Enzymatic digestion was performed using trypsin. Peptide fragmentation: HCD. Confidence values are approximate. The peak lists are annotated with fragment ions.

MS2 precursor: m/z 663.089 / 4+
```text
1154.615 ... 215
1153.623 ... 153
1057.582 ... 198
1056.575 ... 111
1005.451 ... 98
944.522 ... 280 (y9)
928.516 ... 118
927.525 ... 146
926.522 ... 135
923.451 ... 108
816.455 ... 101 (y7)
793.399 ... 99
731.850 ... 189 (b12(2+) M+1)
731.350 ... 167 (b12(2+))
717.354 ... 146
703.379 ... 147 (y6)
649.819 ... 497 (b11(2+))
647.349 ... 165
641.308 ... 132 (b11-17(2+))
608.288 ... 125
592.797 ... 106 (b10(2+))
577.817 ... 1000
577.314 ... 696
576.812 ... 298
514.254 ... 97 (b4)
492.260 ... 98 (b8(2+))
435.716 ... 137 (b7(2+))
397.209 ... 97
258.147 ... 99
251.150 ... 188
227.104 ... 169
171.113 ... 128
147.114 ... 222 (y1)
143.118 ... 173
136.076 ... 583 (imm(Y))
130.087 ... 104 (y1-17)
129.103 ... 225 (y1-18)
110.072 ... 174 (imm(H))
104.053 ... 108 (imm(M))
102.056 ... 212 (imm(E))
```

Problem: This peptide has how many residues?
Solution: The peptide is 23 residues long.

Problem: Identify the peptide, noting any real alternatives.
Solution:
  YRGHLENISNNYMIGAINAENKK 99%

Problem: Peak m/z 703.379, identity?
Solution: That peak, m/z 703.379, is y6: the last 6 residues (NAENKK), charge 1+.

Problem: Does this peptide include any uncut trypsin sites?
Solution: Missed cleavages: 2; C-terminal to R2 and K22.

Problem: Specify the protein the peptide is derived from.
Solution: Aconitate hydratase, mitochondrial (ACO1, P19414), residues 603 to 625.